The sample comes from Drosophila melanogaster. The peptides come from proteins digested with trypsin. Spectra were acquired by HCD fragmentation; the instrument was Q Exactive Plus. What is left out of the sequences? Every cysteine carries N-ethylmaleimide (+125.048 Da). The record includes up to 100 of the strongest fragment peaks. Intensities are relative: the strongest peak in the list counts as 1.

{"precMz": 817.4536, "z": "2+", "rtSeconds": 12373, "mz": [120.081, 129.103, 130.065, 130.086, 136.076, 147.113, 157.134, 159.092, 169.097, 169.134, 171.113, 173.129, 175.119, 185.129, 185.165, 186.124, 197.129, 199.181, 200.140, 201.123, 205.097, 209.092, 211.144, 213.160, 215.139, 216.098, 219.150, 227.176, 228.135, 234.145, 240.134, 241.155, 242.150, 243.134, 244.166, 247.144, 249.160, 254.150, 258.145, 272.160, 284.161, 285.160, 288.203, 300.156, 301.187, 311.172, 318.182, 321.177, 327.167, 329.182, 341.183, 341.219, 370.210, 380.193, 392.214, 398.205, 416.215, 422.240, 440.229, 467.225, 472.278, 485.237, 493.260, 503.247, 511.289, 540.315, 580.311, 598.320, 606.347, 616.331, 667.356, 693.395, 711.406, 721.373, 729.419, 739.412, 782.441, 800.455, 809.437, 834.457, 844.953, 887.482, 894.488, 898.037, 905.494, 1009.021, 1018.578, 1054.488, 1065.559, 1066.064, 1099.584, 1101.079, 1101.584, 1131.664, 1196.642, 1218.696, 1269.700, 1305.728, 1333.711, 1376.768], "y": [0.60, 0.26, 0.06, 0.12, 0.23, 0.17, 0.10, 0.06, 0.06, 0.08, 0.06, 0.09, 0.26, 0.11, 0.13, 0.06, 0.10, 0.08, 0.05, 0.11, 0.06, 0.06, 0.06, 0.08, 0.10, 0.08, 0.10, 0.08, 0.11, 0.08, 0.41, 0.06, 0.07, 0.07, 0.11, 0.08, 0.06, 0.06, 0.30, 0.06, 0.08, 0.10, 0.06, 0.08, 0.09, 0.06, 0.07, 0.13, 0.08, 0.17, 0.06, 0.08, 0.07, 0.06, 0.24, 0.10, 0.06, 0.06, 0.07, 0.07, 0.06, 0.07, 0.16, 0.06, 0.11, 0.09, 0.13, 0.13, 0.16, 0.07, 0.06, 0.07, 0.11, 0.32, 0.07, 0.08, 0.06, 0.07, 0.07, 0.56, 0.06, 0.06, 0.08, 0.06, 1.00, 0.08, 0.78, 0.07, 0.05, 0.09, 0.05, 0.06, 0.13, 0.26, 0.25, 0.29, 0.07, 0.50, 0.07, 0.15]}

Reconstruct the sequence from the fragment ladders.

From precursor m/z 817.4536 and charge 2+, the neutral mass comes to 1632.893 Da.

From the C-terminus, the y series, with water plus one proton (19.018) as its origin:
y1 147.113: +128.095 = K
y2 234.145: +87.032 = S
y3 321.177: +87.032 = S
y4 392.214: +71.037 = A
y5 493.260: +101.046 = T
y6 606.347: +113.087 = L/I
y7 721.373: +115.026 = D
y8 834.457: +113.084 = L/I
y9 905.494: +71.037 = A
y10 1018.578: +113.084 = L/I
y11 1131.664: +113.086 = L/I
y12 1218.696: +87.032 = S
y13 1305.728: +87.032 = S
y14 1376.768: +71.040 = A
Beyond the last y ion, up to the whole peptide (MH+): 257.13 = a gap (could be A + W, or E + K, or R + T, in either order)

b ions read from the N-terminal end; the starting point is a proton (1.007):
b? 258.145: +257.138 = a gap (could be E + K, or R + T, in either order)
b? 329.182: +71.037 = A
b? 416.215: +87.033 = S
b? 503.247: +87.032 = S
b? 616.331: +113.084 = L/I
b? 729.419: +113.088 = L/I
b? 800.455: +71.036 = A

Sequence with mass gaps: {257.138}ASSLLALDLTASSK. L stands for leucine or isoleucine, which have the same mass.

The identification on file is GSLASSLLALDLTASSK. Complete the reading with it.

GSL weighs 257.138, for the gap of 257.138.
Its calculated mass is 1632.893 Da, and the precursor gives 1632.893.

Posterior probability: 99%
Peak identities: 905.494 = y9, 1018.578 = y10, 834.457 = y8, 1305.728 = y13, 240.134 = b3-H2O, 721.373 = y7, 258.145 = b3, 1218.696 = y12, 129.103 = y1-H2O, 1131.664 = y11, 392.214 = y4, 147.113 = y1, 329.182 = b4, 606.347 = y6, 493.260 = y5, 1376.768 = y14, 598.320 = b7-H2O, 321.177 = y3, 130.086 = y1-NH3, 711.406 = b8-H2O, 185.129 = internal LA, 201.123 = internal SL, 398.205 = b5-H2O, 215.139 = internal LT, 157.134 = internal LA-CO, 197.129 = internal LT-H2O, 301.187 = a4, 173.129 = internal SL-CO, 199.181 = internal LL-CO, 300.156 = internal ALD, 234.145 = y2, 227.176 = internal LL, 485.237 = b6-H2O, 616.331 = b7, 729.419 = b8, 800.455 = b9, 272.160 = internal SLA, 254.150 = internal SLA-H2O, 782.441 = b9-H2O, 416.215 = b5, 887.482 = y9-H2O, 503.247 = b6, 311.172 = b4-H2O